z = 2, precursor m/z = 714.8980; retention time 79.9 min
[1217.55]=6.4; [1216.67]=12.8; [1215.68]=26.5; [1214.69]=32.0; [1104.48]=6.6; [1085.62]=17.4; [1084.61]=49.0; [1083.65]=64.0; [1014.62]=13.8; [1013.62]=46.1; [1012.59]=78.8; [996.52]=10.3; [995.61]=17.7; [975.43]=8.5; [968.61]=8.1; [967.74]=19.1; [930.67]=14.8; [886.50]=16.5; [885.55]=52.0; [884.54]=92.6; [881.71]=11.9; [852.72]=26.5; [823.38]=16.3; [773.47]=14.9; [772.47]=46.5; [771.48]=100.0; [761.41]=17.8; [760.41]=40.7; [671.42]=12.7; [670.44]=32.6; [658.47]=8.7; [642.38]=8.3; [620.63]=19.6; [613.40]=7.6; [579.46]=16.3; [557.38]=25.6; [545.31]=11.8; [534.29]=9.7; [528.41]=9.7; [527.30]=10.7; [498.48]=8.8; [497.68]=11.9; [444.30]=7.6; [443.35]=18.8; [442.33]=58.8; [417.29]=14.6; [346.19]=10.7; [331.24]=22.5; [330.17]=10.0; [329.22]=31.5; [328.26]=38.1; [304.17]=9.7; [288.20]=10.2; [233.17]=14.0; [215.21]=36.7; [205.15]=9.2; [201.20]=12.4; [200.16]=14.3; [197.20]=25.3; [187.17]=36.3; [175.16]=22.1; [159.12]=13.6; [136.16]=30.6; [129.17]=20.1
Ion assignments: y1 = 175.16, y4 = 442.33, y5 = 557.38, y6 = 670.44, y7 = 771.48, y8 = 884.54, y9 = 1012.59, y10 = 1083.65, y11 = 1214.69, b2 = 215.21, b3 = 346.19, b4 = 417.29, b5 = 545.31, y9-NH3 = 995.61, b2-H2O = 197.20, b3-H2O = 328.26, b5-H2O = 527.30, a2 = 187.17, b6 or y12²⁺ = 658.47, y4 iso1 = 443.35, y6 iso1 = 671.42, y7 iso1 = 772.47, y8 iso1 = 885.55, y9-NH3 iso1 = 996.52, y9 iso1 = 1013.62, y10 iso1 = 1084.61, y11 iso1 = 1215.68
Putative peptide: LTMAQLTLDLGPR
Est. probability: 99%
Other candidates: none in contention
Modified residues: none; Elemental formula: C62H109N17O19S; Cleavages seen: 9 of 12; Species: Mus musculus; Neutral mass: 1427.781 Da

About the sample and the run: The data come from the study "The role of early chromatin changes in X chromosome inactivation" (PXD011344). Origin (species): Mus musculus. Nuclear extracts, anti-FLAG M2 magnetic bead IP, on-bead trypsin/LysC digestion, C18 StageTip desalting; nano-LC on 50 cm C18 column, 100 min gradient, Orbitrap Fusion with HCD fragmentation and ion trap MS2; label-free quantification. Recorded for this sample: strain: TX1072 female embryonic stem cell line or derived clone; material: embryonic stem cell nuclear extract; extract: anti-FLAG immunoprecipitation, on-bead digest. For digestion, trypsin was used. Acquisition details: instrument Orbitrap Fusion, fragmentation HCD. The fragment scans are low resolution (about ±0.5 m/z).